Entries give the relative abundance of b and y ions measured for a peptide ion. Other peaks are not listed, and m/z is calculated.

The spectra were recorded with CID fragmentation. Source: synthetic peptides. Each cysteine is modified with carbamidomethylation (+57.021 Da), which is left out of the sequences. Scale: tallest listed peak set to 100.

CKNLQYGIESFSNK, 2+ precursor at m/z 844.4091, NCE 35
261.156	3	y2
289.133	8	b2
348.188	13	y3
403.176	12	b3
412.711	2	y7 2+
441.222	1	y8 2+
489.247	3	b8 2+
495.256	13	y4
516.260	14	b4
582.288	48	y5
597.285	2	b10 2+
643.325	2	y11 2+
644.318	22	b5
670.819	28	b11 2+
700.346	5	y12 2+
711.331	44	y6
714.335	4	b12 2+
764.394	8	y13 2+
771.356	7	b13 2+
807.382	32	b6
824.415	16	y7
864.403	6	b7
881.436	81	y8
977.487	21	b8
1044.500	100	y9
1106.530	25	b9
1172.558	34	y10
1193.562	10	b10
1285.642	26	y11
1340.630	13	b11
1399.685	41	y12
1427.662	7	b12
1541.705	6	b13

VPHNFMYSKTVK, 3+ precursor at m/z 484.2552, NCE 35
147.113	3	y1
167.597	1	b3 2+
174.118	1	y3 2+
197.128	8	b2
238.166	1	y4 2+
246.181	1	y2
281.682	2	y5 2+
298.153	1	b5 2+
334.187	2	b3
347.229	4	y3
363.213	8	y6 2+
363.673	8	b6 2+
428.733	2	y7 2+
445.205	7	b7 2+
448.230	4	b4
475.324	23	y4
502.268	3	y8 2+
552.768	2	b9 2+
559.289	10	y9 2+
562.356	16	y5
595.299	5	b5
603.292	6	b10 2+
627.819	100	y10 2+
652.826	9	b11 2+
676.345	76	y11 2+
725.419	20	y6
726.339	13	b6
856.460	2	y7
889.403	2	b7
976.435	1	b8
1003.528	1	y8
1104.530	1	b9
1117.571	1	y9
1205.577	1	b10

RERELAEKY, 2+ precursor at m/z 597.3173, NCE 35
182.081	1	y1
286.151	6	b2
310.176	3	y2
312.174	1	y5 2+
342.693	1	b5 2+
378.212	4	b6 2+
439.219	1	y3
442.733	28	b7 2+
454.745	1	y7 2+
506.780	100	b8 2+
510.256	1	y4
519.267	1	y8 2+
571.295	2	b4
623.340	3	y5
684.379	1	b5
752.383	1	y6
755.416	1	b6
884.458	2	b7
908.484	5	y7
1012.553	1	b8
1037.526	1	y8

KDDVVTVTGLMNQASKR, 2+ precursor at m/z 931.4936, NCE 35
303.214	1	y2
359.156	1	b3
390.246	6	y3
458.225	2	b4
458.243	2	b9 2+
461.283	1	y4
474.258	2	y8 2+
514.785	2	b10 2+
553.293	6	y10 2+
557.293	5	b5
580.305	4	b11 2+
589.342	5	y5
637.326	2	b12 2+
653.351	4	y12 2+
658.341	3	b6
701.356	10	b13 2+
703.385	15	y6
736.874	100	b14 2+
752.419	6	y14 2+
757.409	4	b7
780.390	4	b15 2+
809.933	4	y15 2+
834.425	2	y7
844.438	3	b16 2+
858.457	14	b8
867.446	15	y16 2+
915.478	4	b9
947.509	5	y8
1004.531	3	y9
1028.562	12	b10
1105.578	3	y10
1159.603	35	b11
1204.647	1	y11
1273.646	5	b12
1305.694	2	y12
1401.704	2	b13
1404.763	1	y13
1472.741	35	b14
1503.831	1	y14
1559.773	1	b15
1618.858	1	y15
1687.868	4	b16
1733.885	4	y16

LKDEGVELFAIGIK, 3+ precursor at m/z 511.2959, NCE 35
147.113	2	y1
215.655	1	y4 2+
242.186	4	b2
251.173	1	y5 2+
260.197	6	y2
272.142	1	b5 2+
317.218	35	y3
321.676	8	b6 2+
324.708	27	y6 2+
357.213	2	b3
381.250	36	y7 2+
386.198	32	b7 2+
430.302	30	y4
442.740	63	b8 2+
445.771	14	y8 2+
486.256	4	b4
495.305	2	y9 2+
501.340	66	y5
523.816	1	y10 2+
543.277	7	b5
551.793	16	b10 2+
608.335	17	b11 2+
636.845	16	b12 2+
642.346	25	b6
645.851	2	y12 2+
648.408	100	y6
693.387	36	b13 2+
709.898	2	y13 2+
761.492	32	y7
771.388	32	b7
884.472	13	b8
890.535	10	y8
989.603	1	y9
1031.541	1	b9
1046.625	1	y10
1102.578	2	b10
1272.683	1	b12

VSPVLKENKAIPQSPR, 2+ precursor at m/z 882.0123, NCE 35
272.172	1	y2
284.160	1	b3
359.204	2	y3
383.229	2	b4
487.262	1	y4
496.313	4	b5
498.298	1	b9 2+
570.312	1	y10 2+
584.315	100	y5
590.358	1	b11 2+
624.408	1	b6
634.359	5	y11 2+
690.902	7	y12 2+
697.399	16	y6
740.436	1	y13 2+
746.430	1	b14 2+
753.451	7	b7
768.436	23	y7
788.962	54	y14 2+
832.478	4	y15 2+
867.493	10	b8
896.531	6	y8
995.588	7	b9
1010.574	16	y9
1066.625	7	b10
1139.617	27	y10
1179.710	63	b11
1267.712	11	y11
1276.762	1	b12
1380.796	4	y12
1404.821	3	b13
1479.864	1	y13
1491.853	2	b14
1576.917	1	y14
1588.906	1	b15

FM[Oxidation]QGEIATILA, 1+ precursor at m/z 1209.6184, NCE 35
417.271	1	y4
423.170	2	b3
480.191	1	b4
488.308	1	y5
601.392	1	y6
609.234	4	b5
722.318	10	b6
730.435	1	y7
787.456	1	y8
793.355	12	b7
894.403	15	b8
915.515	2	y9
1007.487	100	b9
1062.550	1	y10
1120.571	46	b10

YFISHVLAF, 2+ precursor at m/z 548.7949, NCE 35
166.086	28	y1
237.123	43	y2
311.139	25	b2
337.187	1	y6 2+
350.207	3	y3
374.195	1	b6 2+
393.729	1	y7 2+
424.223	4	b3
430.737	3	b7 2+
449.276	3	y4
466.255	28	b8 2+
467.263	1	y8 2+
511.255	1	b4
586.335	3	y5
648.314	6	b5
673.367	16	y6
747.382	13	b6
786.451	53	y7
860.466	91	b7
931.504	100	b8
933.519	3	y8

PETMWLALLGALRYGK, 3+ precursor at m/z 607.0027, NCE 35
184.102	1	y3 2+
204.134	1	y2
227.103	6	b2
262.153	1	y4 2+
328.150	3	b3
354.214	1	y6 2+
367.198	3	y3
382.724	4	y7 2+
439.266	7	y8 2+
459.191	1	b4
495.808	3	y9 2+
523.299	4	y4
531.327	4	y10 2+
636.383	8	y5
645.270	2	b5
680.909	17	y12 2+
707.420	6	y6
726.905	3	b13 2+
746.429	16	y13 2+
758.354	4	b6
764.441	37	y7
796.953	100	y14 2+
808.437	1	b14 2+
829.391	13	b7
836.948	1	b15 2+
861.474	28	y15 2+
877.525	9	y8
942.475	9	b8
990.609	2	y9
1055.559	1	b9
1061.647	2	y10
1112.581	1	b10
1174.731	1	y11
1183.618	1	b11
1296.702	1	b12
1360.810	1	y12
1452.803	1	b13

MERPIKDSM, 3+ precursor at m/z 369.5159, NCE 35
150.058	1	y1
209.099	1	b3 2+
237.090	1	y2
240.610	1	y4 2+
257.626	1	b4 2+
261.090	2	b2
297.152	1	y5 2+
314.168	1	b5 2+
345.678	1	y6 2+
352.117	1	y3
378.215	1	b6 2+
417.191	1	b3
423.729	11	y7 2+
435.729	1	b7 2+
479.245	10	b8 2+
480.212	6	y4
488.250	100	y8 2+
514.244	1	b4
593.296	1	y5
627.328	1	b5
690.349	1	y6
755.423	1	b6
846.450	1	y7

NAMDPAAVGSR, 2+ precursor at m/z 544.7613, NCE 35
175.119	2	y1
186.087	19	b2
262.151	2	y2
317.128	31	b3
319.172	33	y3
329.188	5	y7 2+
386.701	1	y8 2+
418.241	14	y4
432.155	58	b4
452.221	10	y9 2+
487.740	8	y10 2+
489.278	5	y5
529.208	2	b5
560.315	3	y6
600.245	3	b6
657.368	100	y7
671.282	9	b7
770.350	25	b8
772.395	89	y8
827.372	2	b9
903.435	72	y9
914.404	1	b10
974.472	1	y10